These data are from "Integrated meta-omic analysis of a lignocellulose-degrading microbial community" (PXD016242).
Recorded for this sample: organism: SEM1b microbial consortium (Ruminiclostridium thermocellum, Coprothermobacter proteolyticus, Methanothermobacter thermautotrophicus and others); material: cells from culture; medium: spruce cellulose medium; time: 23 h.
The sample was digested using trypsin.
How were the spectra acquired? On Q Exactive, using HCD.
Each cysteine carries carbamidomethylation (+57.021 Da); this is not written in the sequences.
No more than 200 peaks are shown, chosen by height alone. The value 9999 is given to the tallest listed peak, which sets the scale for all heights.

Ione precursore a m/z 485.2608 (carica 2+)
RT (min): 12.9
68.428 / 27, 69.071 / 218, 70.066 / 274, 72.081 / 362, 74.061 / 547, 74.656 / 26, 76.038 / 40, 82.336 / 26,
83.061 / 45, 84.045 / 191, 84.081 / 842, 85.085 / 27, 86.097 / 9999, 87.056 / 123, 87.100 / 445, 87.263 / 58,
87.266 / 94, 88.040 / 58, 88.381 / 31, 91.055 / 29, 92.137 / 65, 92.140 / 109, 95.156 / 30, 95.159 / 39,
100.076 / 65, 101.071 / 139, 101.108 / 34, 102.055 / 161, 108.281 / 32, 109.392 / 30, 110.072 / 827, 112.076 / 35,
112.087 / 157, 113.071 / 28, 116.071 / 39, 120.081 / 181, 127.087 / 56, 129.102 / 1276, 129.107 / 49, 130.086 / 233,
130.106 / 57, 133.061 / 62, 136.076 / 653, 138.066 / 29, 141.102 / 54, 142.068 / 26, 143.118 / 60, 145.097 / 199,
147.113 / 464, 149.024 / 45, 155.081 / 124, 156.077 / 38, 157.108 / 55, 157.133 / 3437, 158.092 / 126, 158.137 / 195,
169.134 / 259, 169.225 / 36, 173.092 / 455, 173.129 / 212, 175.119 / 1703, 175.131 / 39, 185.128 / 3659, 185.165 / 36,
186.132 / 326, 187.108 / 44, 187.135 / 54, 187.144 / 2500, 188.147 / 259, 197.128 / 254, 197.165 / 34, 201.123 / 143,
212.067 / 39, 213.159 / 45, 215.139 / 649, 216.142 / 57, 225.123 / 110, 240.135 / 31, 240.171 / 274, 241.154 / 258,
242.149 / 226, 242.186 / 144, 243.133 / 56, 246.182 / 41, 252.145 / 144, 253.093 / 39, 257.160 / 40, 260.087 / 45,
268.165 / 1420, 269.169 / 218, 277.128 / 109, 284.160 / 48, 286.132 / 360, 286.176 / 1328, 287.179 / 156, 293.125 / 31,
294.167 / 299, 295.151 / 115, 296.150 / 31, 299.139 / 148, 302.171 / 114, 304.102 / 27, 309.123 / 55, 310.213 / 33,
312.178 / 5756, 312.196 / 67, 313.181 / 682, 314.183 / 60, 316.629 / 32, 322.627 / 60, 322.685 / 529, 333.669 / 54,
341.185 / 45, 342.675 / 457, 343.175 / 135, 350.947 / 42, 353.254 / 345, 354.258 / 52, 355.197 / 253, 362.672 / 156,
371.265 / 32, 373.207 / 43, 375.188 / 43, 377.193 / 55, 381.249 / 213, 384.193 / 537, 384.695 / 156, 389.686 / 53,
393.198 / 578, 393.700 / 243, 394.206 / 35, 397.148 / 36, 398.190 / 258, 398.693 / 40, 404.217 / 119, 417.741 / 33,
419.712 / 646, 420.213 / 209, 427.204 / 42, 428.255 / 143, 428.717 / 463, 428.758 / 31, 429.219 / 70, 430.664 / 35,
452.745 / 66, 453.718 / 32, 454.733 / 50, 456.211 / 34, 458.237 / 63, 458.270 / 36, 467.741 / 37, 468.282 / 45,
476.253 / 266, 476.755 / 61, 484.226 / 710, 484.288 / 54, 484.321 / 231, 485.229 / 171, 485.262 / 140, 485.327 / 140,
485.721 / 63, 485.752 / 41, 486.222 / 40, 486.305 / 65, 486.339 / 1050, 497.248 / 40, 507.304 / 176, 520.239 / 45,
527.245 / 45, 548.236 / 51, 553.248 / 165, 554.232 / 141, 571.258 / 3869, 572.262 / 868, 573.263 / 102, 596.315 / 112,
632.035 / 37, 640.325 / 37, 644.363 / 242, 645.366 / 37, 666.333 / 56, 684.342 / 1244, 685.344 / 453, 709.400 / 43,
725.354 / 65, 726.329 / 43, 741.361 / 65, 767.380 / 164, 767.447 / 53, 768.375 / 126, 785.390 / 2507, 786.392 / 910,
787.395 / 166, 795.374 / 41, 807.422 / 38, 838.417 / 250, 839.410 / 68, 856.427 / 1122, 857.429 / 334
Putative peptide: IATLSGDHR
Conf.: 99%
Other contenders: none
Elemental formula: C40H68N14O14
Matched intensity: 78%
Protein: DNA-directed RNA polymerase subunit alpha (rpoA, A3DJK1)
Residues: 127-135
Taxon: Acetivibrio thermocellus
Measured neutral mass: 968.507 Da
Peaks accounted for: 175.119 y1 +R, 312.178 y2 +H, 427.204 y3 +D, 571.258 y5 +SG, 286.132 y5²⁺, 684.342 y6 +L, 342.675 y6²⁺, 785.390 y7 +T, 393.198 y7²⁺, 856.427 y8 +A, 428.717 y8²⁺, 185.128 b2 +IA, 286.176 b3 +T, 157.108 y1-H2O, 158.092 y1-NH3, 294.167 y2-H2O, 295.151 y2-NH3, 553.248 y5-H2O, 554.232 y5-NH3, 277.128 y5-H2O²⁺, 666.333 y6-H2O, 333.669 y6-H2O²⁺, 767.380 y7-H2O, 384.193 y7-H2O²⁺, 838.417 y8-H2O, 419.712 y8-H2O²⁺, 268.165 b3-H2O, 381.249 b4-H2O, 468.282 b5-H2O, 640.325 b7-H2O, 157.133 a2, 476.253 prec-H2O²⁺, 485.262 prec²⁺, 145.097 internal AT-CO, 155.081 internal AT-H2O, 173.092 internal AT, 173.129 internal LS-CO, 187.144 internal TL-CO, 197.128 internal TL-H2O, 201.123 internal LS, 215.139 internal TL, 253.093 internal DH, 260.087 internal SGD, 284.160 internal TLS-H2O, 302.171 internal TLS, 373.207 internal ATLS, 397.148 internal SGDH, 74.061 imm T, 86.097 imm L/I, 88.040 imm D, 110.072 imm H, 112.087 imm R-NH3, 87.100 imm L/I iso1, 158.137 a2 iso1, 186.132 b2 iso1, 187.135 b2 iso2, 188.147 internal TL-CO iso1, 216.142 internal TL iso1, 269.169 b3-H2O iso1, 287.179 b3 iso1, 313.181 y2 iso1, 314.183 y2 iso2, 343.175 y6²⁺ iso1, 384.695 y7-H2O²⁺ iso1, 393.700 y7²⁺ iso1, 420.213 y8-H2O²⁺ iso1, 429.219 y8²⁺ iso1, 476.755 prec-H2O²⁺ iso1, 572.262 y5 iso1, 573.263 y5 iso2, 685.344 y6 iso1, 786.392 y7 iso1, 787.395 y7 iso2, 857.429 y8 iso1